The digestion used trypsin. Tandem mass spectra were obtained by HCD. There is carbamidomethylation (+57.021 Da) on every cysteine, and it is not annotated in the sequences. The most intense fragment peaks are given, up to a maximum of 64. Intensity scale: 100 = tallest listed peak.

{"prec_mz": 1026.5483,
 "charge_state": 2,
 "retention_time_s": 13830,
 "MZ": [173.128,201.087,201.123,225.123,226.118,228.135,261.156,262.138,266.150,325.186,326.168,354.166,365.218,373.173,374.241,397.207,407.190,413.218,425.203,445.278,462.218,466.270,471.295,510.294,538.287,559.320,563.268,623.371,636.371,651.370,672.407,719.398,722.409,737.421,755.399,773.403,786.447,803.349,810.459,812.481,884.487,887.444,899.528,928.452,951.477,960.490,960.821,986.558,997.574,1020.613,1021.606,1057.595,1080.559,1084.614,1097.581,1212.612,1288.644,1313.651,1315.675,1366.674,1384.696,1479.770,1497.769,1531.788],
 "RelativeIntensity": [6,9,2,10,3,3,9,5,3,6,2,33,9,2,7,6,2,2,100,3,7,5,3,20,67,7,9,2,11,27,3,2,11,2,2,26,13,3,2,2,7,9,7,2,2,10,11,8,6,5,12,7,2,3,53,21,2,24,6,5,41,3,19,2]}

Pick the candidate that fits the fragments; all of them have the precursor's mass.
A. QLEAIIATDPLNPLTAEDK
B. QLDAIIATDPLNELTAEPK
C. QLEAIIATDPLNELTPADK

Answer: A

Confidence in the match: 99%
Interpreted peaks:
| m/z | ion |
|---|---|
| 262.138 | y2 |
| 462.218 | y4 |
| 563.268 | y5 |
| 773.403 | y7 |
| 887.444 | y8 |
| 1097.581 | y10 |
| 1212.612 | y11 |
| 1313.651 | y12 |
| 1384.696 | y13 |
| 1497.769 | y14 |
| 373.173 | y3-H2O |
| 755.399 | y7-H2O |
| 1080.559 | y10-NH3 |
| 1366.674 | y13-H2O |
| 1479.770 | y14-H2O |
| 225.123 | b2-NH3 |
| 354.166 | b3-NH3 |
| 425.203 | b4-NH3 |
| 538.287 | b5-NH3 |
| 651.370 | b6-NH3 |
| 722.409 | b7-NH3 |
| 201.087 | internal EA |
| 228.135 | internal LN |
| 325.186 | internal PLN |
| 326.168 | internal DPL |
| 636.371 | internal PLNPLT |